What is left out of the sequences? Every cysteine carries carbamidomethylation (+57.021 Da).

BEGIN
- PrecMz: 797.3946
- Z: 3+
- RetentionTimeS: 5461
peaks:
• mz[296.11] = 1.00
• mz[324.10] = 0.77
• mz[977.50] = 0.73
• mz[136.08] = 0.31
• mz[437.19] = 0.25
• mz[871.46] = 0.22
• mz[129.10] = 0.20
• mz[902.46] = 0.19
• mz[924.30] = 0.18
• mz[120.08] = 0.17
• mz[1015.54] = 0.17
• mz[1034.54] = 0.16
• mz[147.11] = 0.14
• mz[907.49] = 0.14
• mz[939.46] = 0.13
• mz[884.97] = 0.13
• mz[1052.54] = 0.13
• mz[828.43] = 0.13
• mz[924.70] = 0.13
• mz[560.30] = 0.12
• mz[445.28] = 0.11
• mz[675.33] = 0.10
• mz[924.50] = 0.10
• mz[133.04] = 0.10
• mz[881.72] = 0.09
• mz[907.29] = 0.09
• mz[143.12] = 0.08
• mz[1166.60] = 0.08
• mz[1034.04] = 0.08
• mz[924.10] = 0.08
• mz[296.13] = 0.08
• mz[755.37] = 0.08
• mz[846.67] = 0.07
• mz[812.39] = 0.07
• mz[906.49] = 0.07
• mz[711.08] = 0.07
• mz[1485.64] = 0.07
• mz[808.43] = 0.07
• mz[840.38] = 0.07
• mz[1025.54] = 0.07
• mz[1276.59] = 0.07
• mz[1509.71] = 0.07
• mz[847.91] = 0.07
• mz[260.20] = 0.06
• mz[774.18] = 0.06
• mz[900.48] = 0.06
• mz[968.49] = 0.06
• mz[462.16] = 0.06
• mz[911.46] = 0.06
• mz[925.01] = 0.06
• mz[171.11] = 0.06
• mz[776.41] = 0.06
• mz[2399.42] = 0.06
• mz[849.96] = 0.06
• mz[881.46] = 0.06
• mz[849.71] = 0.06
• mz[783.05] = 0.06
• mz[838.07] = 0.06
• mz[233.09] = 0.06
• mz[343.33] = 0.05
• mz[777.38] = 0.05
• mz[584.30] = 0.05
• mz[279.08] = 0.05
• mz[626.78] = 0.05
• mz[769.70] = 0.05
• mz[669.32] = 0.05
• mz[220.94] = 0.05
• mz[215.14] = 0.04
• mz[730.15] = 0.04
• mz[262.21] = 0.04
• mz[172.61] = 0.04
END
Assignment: CYIPDERDGLGVINIDDNALK
Posterior probability: 0.99
Modified residues: only the fixed ones; Chemical formula: C102H164N28O36S; Calculated mass: 2389.1584 Da; Explained intensity: 56%; Bonds covered: 10 of 20; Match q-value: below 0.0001
Fragment ions: y1 +K at 147.11, y2 +L at 260.20, y4 +NA at 445.28, y5 +D at 560.30, y6 +D at 675.33, y8 +NI at 902.46, y9 +I at 1015.54, y16 2+ at 871.46, y18 2+ +PD at 977.50, y19 2+ +I at 1034.04, b2 +CY at 324.10, b3 +I at 437.19, y1-H2O at 129.10, y18-H2O 2+ at 968.49, a1 at 133.04, a2 at 296.11, GL-CO internal at 143.12, GL internal at 171.11, immonium Y at 136.08, y19 2+ M+1 at 1034.54

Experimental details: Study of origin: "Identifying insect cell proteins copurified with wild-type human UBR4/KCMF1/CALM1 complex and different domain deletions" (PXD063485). Species: Trichoplusia ni. Conditions of this sample: strain: High Five cells; material: purified recombinant human UBR4/KCMF1/CALM1 complex with copurified insect proteins; extract: HisTrap affinity and size-exclusion purification. Proteins were proteolysed with trypsin. Mass spectrometer Orbitrap Exploris 480, fragmentation HCD.